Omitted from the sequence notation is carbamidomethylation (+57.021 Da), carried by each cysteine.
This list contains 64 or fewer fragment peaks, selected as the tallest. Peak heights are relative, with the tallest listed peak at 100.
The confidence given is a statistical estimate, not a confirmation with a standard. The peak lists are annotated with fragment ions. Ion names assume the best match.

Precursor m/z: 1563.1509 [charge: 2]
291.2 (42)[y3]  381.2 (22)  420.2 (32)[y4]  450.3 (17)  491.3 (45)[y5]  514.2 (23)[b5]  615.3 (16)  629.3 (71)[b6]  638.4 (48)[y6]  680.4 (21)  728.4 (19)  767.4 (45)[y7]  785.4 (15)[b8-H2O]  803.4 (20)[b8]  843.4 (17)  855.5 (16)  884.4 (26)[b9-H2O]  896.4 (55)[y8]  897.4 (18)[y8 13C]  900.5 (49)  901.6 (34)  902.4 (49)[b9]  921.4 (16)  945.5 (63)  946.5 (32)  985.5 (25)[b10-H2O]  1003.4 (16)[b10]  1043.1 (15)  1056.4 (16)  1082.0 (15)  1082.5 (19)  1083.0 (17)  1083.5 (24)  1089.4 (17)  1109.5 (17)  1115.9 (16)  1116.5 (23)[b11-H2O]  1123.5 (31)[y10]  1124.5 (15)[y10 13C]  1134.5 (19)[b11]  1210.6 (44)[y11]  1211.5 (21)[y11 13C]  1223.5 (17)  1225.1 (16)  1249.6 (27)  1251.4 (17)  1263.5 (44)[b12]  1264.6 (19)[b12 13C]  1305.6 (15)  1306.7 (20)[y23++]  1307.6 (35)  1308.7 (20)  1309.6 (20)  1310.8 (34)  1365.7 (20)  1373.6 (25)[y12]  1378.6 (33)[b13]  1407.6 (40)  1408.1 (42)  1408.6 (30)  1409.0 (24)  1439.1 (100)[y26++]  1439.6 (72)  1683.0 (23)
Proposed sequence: (pyro)-QHPPADSSVTMEDMNEYSNIEEFAEGSK
Posterior probability: 0.99
Modifications: cyclisation to pyroglutamate on the N-terminus; Formula: C131H193N33O52S2; Cleavages seen: 18 of 27; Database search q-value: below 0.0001; From protein: Heterogeneous nuclear ribonucleoprotein D-like (HNRNPDL, O14979); Protein's organism: Homo sapiens

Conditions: Sample from Homo sapiens. Enzymatic digestion was performed using trypsin. These are HCD spectra acquired on Orbitrap Fusion Lumos. Fragment tolerance: 0.5 m/z.